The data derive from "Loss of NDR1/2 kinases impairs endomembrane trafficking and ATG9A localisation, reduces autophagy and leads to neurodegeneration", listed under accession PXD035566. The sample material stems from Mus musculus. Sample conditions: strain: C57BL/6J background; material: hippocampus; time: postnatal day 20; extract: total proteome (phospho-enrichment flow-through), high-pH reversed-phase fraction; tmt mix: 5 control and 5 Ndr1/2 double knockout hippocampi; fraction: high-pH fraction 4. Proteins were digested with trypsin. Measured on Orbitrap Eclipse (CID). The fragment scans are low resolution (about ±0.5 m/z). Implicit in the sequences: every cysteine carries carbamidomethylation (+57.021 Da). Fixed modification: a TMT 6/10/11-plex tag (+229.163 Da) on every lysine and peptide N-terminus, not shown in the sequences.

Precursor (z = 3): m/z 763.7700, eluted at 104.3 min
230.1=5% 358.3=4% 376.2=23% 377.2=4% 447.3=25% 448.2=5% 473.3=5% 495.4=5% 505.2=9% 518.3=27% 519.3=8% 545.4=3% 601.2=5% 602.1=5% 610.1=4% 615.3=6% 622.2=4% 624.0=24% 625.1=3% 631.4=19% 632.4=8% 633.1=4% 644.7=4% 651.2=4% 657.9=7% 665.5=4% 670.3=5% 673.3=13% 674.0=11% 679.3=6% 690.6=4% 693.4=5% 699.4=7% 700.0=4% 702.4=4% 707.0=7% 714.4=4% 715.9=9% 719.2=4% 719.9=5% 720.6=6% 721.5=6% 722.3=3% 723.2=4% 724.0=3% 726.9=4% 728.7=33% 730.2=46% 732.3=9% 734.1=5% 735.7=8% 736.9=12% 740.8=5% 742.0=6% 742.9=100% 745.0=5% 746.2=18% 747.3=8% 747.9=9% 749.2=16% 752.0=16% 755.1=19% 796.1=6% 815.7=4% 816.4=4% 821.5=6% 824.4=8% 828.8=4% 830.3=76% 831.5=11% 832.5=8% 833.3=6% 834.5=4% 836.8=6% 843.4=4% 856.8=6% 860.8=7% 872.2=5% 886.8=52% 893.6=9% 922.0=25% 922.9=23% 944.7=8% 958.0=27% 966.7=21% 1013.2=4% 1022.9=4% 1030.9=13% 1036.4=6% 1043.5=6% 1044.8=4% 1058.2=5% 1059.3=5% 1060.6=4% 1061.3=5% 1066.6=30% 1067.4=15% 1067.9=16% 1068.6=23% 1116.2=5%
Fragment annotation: {"y1": 376.2, "y1 isotope": 377.2, "y2": 447.3, "y2 isotope": 448.2, "b2": 505.2, "y3": 518.3, "y3 isotope": 519.3, "b8++": 624.0, "y4": 631.4, "y4 isotope": 632.4, "b9++": 673.3, "y11++": 728.7, "b10++": 730.2, "b12++": 830.3, "y6": 831.5, "b13++": 886.8, "b14++": 922.0, "y7": 944.7, "y15++": 966.7, "y8": 1043.5}
Peptide call: QFQAERQEVLAELAAK
Assignment confidence: 99%
Calculated mass: 2288.2894 Da
Intensity explained: 39%
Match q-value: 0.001
Protein's organism: Mus musculus
Neutral mass: 2288.288 Da
Order not fixed by the main ion series: Q3-E5, R6-E8, A11-E12